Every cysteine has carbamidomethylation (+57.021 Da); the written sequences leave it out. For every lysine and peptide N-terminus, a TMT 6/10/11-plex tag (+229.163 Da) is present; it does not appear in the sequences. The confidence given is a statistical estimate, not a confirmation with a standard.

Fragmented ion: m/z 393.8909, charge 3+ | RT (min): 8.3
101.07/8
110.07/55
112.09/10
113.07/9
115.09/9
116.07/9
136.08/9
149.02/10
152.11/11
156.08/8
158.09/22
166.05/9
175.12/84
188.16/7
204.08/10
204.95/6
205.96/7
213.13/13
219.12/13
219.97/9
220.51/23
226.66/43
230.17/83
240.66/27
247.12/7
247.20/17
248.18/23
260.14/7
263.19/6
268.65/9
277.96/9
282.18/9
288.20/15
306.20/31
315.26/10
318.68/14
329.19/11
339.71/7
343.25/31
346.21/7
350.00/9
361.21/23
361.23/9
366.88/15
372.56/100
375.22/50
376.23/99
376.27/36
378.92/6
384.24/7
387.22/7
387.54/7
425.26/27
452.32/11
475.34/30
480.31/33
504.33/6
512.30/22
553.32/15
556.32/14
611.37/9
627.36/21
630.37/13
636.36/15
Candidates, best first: {"LHM[+15.9949]QHIR": 0.99}
Modifications: oxidation on M3
Theoretical neutral mass: 1178.6545 Da
Precursor error: -3.1 ppm
Bonds covered: 6 of 6
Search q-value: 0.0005
Organism: Oceanidesulfovibrio marinus
What each peak is: 175.12 = y1 | 288.20 = y2 | 425.26 = y3 | 213.13 = y3²⁺ | 553.32 = y4 | 343.25 = b1 | 480.31 = b2 | 240.66 = b2²⁺ | 158.09 = y1-NH3 | 268.65 = y4-NH3²⁺ | 636.36 = y5-CH4SO | 315.26 = a1 | 452.32 = a2 | 372.56 = prec-CH4SO³⁺ | 101.07 = Q immonium | 110.07 = H immonium | 112.09 = R-NH3 immonium | 230.17 = intact tag

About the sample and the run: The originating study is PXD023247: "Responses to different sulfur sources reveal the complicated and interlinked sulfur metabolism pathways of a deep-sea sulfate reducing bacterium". Source organism: Oceanidesulfovibrio marinus. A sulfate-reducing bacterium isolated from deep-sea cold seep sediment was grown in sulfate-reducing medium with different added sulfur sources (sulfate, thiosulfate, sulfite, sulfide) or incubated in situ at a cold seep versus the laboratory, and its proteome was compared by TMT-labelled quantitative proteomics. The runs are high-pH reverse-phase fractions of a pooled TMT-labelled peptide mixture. The sample: run type: fraction series; strain: CS1; material: cells. Proteins were cut into peptides with trypsin. Recorded with HCD fragmentation (instrument: Q Exactive Plus).